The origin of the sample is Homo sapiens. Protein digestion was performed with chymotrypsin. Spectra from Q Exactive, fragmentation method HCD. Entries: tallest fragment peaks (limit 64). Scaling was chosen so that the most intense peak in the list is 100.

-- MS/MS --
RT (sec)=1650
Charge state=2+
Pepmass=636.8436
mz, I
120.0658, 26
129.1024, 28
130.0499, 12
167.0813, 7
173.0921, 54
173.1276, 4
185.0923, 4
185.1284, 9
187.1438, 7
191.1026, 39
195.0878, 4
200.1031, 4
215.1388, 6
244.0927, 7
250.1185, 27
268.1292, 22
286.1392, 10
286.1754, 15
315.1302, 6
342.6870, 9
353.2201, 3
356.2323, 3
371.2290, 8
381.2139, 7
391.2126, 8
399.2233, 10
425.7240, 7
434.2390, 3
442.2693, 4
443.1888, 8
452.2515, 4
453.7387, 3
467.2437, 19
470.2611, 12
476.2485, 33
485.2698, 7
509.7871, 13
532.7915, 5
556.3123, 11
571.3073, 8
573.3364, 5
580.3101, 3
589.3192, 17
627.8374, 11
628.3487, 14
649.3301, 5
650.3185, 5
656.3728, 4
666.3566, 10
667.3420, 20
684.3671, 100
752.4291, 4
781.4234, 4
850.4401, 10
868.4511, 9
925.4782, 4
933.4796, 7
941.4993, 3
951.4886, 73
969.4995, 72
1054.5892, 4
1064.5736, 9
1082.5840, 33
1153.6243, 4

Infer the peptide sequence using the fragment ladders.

The neutral mass calculated from the precursor m/z 636.8436 and charge 2+ is 1271.673 Da.

From a start of water plus a proton (19.018), the y ions read from the C-terminal end:
y1 120.0658: +101.0480 = T
y2 191.1026: +71.0368 = A
y? 589.3192: +398.2166 = a gap of unknown composition
What remains between the final y ion and the whole peptide (MH+)? 683.36 = a gap of unknown composition

b series from the N-terminal end, starting value H+ (1.007):
b? 356.2323: +355.2250 = a gap of unknown composition
b? 485.2698: +129.0375 = E
b? 556.3123: +71.0425 = A
b? 684.3671: +128.0548 = Q
b? 781.4234: +97.0563 = P
b? 868.4511: +87.0277 = S
b? 969.4995: +101.0484 = T
b? 1082.5840: +113.0845 = L/I
b? 1153.6243: +71.0403 = A
Mass difference, last b ion to MH+ minus H2O: 101.05 = T

Together the steps give {355.2250}EAQPSTLAT, with each open stretch written as its mass. Mass does not tell L from I, so L stands for either.

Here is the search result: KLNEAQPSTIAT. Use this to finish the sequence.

KLN accounts for the 355.2250 gap (calc. 355.222).
Peptide mass: 1271.672 Da (calculated).

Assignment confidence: very high, 99%
Ion assignments:
  120.07 y1
  167.08 int. PS-H2O
  173.09 y2-H2O
  185.09 int. PS
  185.13 int. IA
  187.14 int. TI-CO
  191.10 y2
  200.10 int. AQ
  215.14 int. TI
  244.09 int. NE
  268.13 int. PST-H2O
  286.14 int. PST
  286.18 y3-H2O
  315.13 int. NEA
  342.69 b6++
  356.23 b3
  391.21 b7++
  399.22 int. PSTI
  425.72 b8-H2O++
  443.19 int. NEAQ
  470.26 int. PSTIA
  476.25 b9-H2O++
  485.27 b4
  532.79 b10-H2O++
  556.31 b5
  571.31 y6-H2O
  589.32 y6
  627.84 precursor-H2O++
  656.37 a6
  666.36 b6-H2O
  667.34 b6-NH3
  684.37 b6
  781.42 b7
  850.44 b8-H2O
  868.45 b8
  941.50 a9
  951.49 b9-H2O
  969.50 b9
  1054.59 a10
  1064.57 b10-H2O
  1082.58 b10
  1153.62 b11